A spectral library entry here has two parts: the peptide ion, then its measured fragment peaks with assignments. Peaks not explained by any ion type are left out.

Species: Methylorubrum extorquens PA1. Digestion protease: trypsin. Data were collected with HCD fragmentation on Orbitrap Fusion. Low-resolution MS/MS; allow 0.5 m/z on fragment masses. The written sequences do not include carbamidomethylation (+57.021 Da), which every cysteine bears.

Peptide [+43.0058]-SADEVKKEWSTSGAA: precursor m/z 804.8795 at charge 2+
    131.1	11% = b1
    159.2	30% = W immonium
    161.0	10% = y2
    184.1	11% = b2-H2O
    218.0	11% = y3
    317.1	31% = b3
    446.2	55% = b4
    545.1	27% = b5
    679.3	19% = y7
    783.3	76% = b7-H2O
    796.2	100% = prec-H2O^2+
    796.8	69% = prec-NH3^2+
    936.5	15% = y9
    1064.5	37% = y10
    1116.6	20% = b9
    1163.6	14% = y11
Match confidence: 85%